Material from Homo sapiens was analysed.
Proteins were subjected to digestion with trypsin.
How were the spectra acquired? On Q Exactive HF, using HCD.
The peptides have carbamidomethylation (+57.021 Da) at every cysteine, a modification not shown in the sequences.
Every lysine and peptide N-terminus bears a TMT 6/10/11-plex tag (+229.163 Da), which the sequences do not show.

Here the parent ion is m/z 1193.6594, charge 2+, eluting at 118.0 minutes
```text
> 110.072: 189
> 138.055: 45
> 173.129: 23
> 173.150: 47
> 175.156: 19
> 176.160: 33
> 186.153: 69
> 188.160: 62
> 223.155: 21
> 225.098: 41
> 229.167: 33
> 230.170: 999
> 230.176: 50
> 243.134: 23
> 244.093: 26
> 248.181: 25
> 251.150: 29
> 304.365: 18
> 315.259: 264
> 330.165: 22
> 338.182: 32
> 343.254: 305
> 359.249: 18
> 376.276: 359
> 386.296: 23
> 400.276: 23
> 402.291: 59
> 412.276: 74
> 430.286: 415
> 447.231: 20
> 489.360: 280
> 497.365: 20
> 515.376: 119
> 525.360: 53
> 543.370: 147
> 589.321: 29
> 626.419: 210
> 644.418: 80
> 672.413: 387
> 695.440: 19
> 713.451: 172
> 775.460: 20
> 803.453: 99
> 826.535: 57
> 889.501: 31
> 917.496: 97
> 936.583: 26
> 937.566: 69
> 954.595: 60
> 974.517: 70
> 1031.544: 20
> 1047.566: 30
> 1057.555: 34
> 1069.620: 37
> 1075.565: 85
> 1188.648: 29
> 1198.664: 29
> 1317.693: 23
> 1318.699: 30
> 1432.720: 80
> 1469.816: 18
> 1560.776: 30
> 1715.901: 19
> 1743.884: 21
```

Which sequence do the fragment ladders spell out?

The precursor at m/z 1193.6594, charge 2+, has a neutral mass of 2385.304 Da.

The y series goes from the C-terminus, and its starting value is water plus a proton (19.018):
y1 376.276: +357.258 = K(+229.16)
y2 489.360: +113.084 = L/I
y3 626.419: +137.059 = H
y4 713.451: +87.032 = S
y5 826.535: +113.084 = L/I
y6 954.595: +128.060 = Q
y7 1069.620: +115.025 = D
y8 1198.664: +129.044 = E
y 1469.816: +271.152 = a gap (residues unknown)
Interval from the last y ion to the full peptide (MH+): 916.50 = a gap (residues unknown)

b ions: N-terminus first, starting mass one proton (1.007):
b1 343.254: +342.247 = L/I with the terminal +229.16
b2 430.286: +87.032 = S
b3 543.370: +113.084 = L/I
b4 672.413: +129.043 = E
b5 803.453: +131.040 = M
b6 917.496: +114.043 = N
b7 974.517: +57.021 = G
b8 1075.565: +101.048 = T
b9 1188.648: +113.083 = L/I
b10 1317.693: +129.045 = E
b11 1432.720: +115.027 = D
b12 1560.776: +128.056 = Q

The matching peptide is ISIEMNGTLEDQLSHLK; 2385.298 Da is its calculated mass. The masses do not tell L from I, so that choice is not read from the ladders.

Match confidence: high, 99%
Annotation:
immonium H: 110.072
int(HL-CO): 223.155
int(SH): 225.098
intact tag: 230.170
int(IE): 243.134
int(DQ): 244.093
int(HL): 251.150
a(1): 315.259
int(SIE): 330.165
int(LSH): 338.182
b(1): 343.254
y(1)-NH3: 359.249
y(1): 376.276
a(2): 402.291
b(2)-H2O: 412.276
b(2): 430.286
y(2): 489.360
a(3): 515.376
b(3)-H2O: 525.360
b(3): 543.370
y(3): 626.419
a(4): 644.418
b(4): 672.413
y(4)-H2O: 695.440
y(4): 713.451
a(5): 775.460
b(5): 803.453
y(5): 826.535
a(6): 889.501
b(6): 917.496
y(6)-H2O: 936.583
y(6)-NH3: 937.566
y(6): 954.595
b(7): 974.517
a(8): 1047.566
b(8)-H2O: 1057.555
y(7): 1069.620
b(8): 1075.565
b(9): 1188.648
y(8): 1198.664
b(10): 1317.693
b(10) isotope: 1318.699
b(11): 1432.720
y(11): 1469.816
b(12): 1560.776